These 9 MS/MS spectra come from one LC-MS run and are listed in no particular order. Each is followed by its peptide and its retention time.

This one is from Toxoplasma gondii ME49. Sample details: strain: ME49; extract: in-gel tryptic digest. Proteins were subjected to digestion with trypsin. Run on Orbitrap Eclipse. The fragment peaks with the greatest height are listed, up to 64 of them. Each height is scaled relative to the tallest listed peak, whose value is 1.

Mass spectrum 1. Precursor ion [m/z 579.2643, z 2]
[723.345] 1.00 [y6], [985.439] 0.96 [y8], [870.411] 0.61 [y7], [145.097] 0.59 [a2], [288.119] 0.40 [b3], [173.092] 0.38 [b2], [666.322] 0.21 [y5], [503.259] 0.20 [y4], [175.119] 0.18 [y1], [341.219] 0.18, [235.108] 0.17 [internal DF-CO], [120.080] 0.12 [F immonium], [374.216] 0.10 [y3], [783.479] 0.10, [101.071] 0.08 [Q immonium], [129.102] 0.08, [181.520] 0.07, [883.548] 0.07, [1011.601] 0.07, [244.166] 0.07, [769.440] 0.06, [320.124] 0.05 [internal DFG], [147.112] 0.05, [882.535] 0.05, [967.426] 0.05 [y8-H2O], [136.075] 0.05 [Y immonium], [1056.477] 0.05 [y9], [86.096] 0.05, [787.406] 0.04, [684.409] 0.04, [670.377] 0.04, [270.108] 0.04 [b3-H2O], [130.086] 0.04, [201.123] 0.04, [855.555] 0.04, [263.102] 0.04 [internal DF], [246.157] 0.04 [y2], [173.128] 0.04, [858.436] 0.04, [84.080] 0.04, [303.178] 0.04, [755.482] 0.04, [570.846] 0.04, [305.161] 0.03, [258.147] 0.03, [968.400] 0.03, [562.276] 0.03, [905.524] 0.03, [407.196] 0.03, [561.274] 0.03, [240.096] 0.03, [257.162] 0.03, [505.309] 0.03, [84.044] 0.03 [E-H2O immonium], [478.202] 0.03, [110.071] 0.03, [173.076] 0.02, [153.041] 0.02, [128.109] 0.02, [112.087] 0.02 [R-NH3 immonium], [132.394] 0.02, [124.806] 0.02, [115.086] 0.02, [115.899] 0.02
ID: TADFGYEQAR, probability 99%
Recorded at 28.9 min

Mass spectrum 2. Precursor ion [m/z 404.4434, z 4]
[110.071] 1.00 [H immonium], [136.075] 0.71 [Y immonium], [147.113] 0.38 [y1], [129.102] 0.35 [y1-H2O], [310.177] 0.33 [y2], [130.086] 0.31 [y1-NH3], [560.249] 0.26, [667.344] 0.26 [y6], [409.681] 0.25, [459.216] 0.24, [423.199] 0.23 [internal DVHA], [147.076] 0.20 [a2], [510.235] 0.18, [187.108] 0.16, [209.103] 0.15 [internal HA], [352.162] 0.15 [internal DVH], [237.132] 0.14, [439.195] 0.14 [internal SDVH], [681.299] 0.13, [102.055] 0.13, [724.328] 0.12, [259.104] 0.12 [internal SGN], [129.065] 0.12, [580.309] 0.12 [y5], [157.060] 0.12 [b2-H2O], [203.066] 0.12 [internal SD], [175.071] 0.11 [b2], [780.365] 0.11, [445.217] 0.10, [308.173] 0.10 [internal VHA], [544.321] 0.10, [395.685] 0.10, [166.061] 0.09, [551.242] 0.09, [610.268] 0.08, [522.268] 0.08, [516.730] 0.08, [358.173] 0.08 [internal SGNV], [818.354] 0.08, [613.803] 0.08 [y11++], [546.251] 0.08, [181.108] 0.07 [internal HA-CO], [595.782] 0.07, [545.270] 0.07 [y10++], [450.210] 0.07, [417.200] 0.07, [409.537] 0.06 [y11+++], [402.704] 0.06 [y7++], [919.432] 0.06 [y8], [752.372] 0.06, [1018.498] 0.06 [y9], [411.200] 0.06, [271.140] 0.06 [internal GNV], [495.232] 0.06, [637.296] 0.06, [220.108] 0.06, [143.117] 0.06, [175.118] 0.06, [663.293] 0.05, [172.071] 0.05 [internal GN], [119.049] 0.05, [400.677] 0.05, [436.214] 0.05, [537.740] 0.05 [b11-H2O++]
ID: SSDVHAVDHSGNVYK, probability 99%
Recorded at 14.8 min

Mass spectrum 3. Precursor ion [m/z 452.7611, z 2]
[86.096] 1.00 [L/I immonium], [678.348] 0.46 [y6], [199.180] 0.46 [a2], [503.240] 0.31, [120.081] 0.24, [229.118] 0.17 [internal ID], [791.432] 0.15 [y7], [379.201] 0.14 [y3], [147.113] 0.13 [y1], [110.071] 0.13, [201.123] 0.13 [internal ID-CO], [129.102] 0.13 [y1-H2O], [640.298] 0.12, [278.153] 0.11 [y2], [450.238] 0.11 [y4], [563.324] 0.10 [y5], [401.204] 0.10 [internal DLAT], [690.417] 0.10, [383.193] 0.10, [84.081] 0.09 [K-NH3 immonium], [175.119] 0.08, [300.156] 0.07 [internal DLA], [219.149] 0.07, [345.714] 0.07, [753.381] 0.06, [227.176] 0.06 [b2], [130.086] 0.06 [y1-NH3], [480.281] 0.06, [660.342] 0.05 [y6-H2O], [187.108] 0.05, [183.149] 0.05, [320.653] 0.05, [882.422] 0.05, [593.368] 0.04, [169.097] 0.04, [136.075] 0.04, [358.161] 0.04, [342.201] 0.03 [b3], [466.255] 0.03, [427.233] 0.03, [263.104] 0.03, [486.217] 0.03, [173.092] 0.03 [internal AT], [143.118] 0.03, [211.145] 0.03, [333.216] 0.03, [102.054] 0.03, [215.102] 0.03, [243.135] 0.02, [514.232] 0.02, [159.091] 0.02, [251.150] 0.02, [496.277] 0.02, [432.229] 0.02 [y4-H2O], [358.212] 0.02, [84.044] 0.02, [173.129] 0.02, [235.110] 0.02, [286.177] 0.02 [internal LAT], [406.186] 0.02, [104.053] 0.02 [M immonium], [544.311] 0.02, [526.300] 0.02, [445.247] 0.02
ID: LIDLATMK, probability 99%
Recorded at 58.7 min

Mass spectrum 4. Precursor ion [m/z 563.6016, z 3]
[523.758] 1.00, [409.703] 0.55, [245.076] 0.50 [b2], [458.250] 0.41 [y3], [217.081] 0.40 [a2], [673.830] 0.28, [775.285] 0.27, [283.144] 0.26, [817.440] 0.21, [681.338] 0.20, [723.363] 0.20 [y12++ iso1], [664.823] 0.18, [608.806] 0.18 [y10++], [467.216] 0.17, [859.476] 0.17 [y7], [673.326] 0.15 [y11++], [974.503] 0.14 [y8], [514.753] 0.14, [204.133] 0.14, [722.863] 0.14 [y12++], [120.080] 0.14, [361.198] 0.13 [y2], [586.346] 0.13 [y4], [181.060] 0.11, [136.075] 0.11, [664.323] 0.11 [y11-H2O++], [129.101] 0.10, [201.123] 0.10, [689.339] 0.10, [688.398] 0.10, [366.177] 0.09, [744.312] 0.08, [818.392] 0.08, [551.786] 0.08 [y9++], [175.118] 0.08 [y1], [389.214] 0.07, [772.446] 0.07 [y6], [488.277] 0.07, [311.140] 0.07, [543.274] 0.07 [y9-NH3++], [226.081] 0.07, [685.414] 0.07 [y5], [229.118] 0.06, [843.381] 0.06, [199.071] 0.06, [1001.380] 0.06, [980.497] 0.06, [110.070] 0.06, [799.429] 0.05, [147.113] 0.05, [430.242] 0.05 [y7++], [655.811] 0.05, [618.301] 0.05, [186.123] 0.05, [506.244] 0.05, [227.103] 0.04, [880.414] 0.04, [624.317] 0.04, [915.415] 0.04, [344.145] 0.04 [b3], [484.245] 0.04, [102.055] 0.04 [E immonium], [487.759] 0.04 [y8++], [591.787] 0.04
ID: DEVENQDSSVKPWR, probability 99%
Probable second peptide in the scan: FYETVVNQK (2+, m/z 564.29): 147.113 (y1); 311.140 (b2); 389.214 (y3); 688.398 (y6); 817.440 (y7); 980.497 (y8)
Recorded at 33.6 min

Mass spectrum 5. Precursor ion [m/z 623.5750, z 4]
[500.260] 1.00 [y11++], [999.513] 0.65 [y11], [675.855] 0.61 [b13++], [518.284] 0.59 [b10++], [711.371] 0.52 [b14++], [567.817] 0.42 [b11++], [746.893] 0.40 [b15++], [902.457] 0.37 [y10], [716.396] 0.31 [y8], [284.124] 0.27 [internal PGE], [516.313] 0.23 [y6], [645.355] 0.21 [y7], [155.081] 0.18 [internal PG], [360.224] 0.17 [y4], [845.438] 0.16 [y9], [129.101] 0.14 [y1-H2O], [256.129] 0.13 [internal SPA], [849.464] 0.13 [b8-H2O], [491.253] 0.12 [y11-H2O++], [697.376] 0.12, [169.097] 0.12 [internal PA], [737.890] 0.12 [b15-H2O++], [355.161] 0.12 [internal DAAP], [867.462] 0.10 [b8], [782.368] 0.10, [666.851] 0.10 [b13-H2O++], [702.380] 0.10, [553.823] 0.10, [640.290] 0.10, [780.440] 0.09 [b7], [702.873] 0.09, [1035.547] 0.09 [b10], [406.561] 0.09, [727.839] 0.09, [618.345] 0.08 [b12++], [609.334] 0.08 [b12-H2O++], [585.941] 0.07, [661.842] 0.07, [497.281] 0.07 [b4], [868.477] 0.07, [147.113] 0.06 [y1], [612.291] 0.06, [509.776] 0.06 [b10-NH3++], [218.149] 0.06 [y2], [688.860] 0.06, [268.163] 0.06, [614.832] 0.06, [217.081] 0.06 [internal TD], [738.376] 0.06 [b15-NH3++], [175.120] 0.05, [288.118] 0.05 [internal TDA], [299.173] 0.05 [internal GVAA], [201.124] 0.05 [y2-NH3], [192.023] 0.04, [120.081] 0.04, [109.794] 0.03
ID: KPRDPSVSPAVTDAAPGEAEGVAAAK, probability 99%
Recorded at 42.2 min

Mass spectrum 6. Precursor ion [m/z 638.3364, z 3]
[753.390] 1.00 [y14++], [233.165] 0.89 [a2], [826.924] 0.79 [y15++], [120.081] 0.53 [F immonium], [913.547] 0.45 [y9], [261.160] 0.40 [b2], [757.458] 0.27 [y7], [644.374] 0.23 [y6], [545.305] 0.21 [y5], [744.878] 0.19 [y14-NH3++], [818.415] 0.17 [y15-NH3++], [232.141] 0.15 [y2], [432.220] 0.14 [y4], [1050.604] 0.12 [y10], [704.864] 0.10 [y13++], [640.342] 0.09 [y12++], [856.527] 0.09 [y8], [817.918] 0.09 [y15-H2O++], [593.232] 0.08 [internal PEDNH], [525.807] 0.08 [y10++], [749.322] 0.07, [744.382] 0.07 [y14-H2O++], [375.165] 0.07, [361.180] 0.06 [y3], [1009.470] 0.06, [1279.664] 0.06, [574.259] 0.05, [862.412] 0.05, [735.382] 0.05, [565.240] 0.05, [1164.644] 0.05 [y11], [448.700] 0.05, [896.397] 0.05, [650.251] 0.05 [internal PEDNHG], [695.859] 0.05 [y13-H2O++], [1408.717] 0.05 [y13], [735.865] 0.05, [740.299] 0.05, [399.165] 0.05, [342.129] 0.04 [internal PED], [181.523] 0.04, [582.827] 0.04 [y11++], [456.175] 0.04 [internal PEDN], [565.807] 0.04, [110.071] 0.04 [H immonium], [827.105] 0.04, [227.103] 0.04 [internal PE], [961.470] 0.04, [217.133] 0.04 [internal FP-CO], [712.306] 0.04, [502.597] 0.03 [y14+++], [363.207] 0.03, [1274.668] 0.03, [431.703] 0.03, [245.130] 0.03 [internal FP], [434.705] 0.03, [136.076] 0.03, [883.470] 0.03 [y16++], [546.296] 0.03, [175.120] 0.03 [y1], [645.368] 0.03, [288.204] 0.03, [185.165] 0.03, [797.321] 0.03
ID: FIFPEDNHGVIVLAEGR, probability 99%
Recorded at 85.3 min

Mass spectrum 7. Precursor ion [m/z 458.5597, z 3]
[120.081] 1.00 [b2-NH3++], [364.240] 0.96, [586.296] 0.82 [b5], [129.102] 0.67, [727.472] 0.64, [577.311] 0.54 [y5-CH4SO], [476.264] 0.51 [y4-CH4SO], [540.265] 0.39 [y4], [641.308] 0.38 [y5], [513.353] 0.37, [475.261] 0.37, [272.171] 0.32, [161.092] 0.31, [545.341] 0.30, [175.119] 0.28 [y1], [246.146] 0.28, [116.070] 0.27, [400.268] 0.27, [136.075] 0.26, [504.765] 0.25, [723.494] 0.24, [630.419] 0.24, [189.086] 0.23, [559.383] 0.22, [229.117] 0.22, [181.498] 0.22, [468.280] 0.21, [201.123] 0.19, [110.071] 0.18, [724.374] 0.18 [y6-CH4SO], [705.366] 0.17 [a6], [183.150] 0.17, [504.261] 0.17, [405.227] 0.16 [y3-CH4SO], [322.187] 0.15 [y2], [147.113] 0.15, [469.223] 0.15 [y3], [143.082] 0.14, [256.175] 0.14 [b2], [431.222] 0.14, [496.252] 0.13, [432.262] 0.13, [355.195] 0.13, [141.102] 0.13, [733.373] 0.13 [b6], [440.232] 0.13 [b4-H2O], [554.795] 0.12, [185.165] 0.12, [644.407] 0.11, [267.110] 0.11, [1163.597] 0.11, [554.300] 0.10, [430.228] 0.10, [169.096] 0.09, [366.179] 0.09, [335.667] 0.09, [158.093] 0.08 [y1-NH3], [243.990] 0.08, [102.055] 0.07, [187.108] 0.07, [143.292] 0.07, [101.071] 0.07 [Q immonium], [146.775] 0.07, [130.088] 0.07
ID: RVSDQFTAM[+15.9949]FR, probability 99%
Recorded at 42.7 min

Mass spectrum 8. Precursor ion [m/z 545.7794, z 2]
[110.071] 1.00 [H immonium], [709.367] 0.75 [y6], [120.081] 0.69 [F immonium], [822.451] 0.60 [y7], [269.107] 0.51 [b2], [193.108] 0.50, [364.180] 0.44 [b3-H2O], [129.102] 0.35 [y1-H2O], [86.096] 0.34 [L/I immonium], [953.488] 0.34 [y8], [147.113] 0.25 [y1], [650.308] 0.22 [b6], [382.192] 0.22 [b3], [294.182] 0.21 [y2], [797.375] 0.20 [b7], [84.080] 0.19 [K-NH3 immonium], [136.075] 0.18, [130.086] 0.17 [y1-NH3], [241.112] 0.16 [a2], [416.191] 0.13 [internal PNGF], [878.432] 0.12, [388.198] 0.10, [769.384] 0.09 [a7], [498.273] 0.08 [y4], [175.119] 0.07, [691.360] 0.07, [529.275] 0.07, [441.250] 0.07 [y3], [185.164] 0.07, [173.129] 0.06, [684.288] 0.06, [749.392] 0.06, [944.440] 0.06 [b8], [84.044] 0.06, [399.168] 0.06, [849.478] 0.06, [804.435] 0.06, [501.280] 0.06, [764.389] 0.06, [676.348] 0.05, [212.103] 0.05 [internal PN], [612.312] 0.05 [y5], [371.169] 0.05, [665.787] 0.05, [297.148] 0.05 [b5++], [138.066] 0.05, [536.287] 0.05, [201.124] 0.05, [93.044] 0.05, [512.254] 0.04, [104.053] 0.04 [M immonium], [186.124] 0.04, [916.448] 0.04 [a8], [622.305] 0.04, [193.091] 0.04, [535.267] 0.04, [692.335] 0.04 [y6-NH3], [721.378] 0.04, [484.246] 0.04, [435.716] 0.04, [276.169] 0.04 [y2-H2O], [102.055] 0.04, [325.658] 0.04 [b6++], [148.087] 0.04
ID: HMLPNGFFK, probability 99%
Recorded at 53.4 min

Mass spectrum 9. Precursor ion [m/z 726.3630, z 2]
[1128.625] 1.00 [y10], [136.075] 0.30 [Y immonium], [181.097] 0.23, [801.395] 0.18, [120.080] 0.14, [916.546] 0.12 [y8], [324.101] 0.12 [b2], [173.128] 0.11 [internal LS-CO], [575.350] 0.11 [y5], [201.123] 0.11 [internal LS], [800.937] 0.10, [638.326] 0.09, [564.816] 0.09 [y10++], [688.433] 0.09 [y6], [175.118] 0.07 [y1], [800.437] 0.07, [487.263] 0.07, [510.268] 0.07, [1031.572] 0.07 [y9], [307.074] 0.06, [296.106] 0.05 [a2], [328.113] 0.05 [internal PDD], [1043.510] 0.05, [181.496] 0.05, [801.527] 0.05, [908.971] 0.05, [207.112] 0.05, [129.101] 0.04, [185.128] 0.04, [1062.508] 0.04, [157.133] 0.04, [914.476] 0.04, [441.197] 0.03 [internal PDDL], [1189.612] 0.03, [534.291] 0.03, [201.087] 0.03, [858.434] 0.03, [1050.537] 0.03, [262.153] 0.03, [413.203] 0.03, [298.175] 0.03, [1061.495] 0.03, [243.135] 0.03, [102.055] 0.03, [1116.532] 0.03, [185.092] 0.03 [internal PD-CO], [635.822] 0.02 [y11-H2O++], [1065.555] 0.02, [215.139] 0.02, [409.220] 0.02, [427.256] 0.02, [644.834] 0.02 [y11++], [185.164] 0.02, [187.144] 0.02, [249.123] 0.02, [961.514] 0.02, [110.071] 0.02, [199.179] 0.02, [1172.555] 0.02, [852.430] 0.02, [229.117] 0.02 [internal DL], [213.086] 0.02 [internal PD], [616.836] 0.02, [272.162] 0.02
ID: YC[+57.0215]PDDLLSSILR, probability 99%
Recorded at 101.8 min